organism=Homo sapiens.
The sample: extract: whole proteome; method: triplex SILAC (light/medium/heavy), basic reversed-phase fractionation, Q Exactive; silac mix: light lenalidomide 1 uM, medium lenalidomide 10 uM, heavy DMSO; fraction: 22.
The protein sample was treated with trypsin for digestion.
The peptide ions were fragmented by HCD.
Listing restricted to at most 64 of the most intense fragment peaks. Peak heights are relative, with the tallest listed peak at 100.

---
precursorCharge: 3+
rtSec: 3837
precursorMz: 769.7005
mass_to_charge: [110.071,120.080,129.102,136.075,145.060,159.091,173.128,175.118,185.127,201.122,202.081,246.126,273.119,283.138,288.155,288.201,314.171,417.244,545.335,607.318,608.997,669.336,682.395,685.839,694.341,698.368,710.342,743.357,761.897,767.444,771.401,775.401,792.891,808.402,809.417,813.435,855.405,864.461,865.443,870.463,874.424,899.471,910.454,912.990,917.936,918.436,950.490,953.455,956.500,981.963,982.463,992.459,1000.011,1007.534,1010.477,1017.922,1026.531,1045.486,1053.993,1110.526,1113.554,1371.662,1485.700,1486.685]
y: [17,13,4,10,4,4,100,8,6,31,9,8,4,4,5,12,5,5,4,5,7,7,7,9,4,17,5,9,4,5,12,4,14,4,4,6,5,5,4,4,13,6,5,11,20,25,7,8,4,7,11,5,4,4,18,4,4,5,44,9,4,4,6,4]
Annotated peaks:
  110.07 immonium H
  120.08 immonium F
  136.08 immonium Y
  145.06 internal SG
  173.13 a2
  175.12 y1
  201.12 b2
  202.08 internal SGG
  273.12 internal SGGA
  288.16 b3
  288.20 y2
  417.24 y3
  545.34 y4
  682.40 y5
  685.84 y10²⁺
  743.36 y11²⁺
  792.89 y12²⁺
  813.44 y6
  874.42 y13²⁺
  917.94 y14²⁺
  918.44 y14²⁺ isotope
  950.49 y7
  953.46 y15²⁺
  981.96 y16²⁺
  982.46 y16²⁺ isotope
  1010.48 y17²⁺
  1045.49 y18-NH3²⁺
  1053.99 y18²⁺
  1110.53 y8
  1485.70 y11
Best hit: SLSGGASYVDFLC(+57.02)HMHKEIR
Probability: 0.99
Formula: C100H155N29O30S2
Monoisotopic mass: 2306.0936 Da
Precursor error: -6.0 ppm
Explained intensity: 70%
Protein: Protein transport protein Sec24C (SEC24C, P53992)
Precursor neutral mass: 2306.080 Da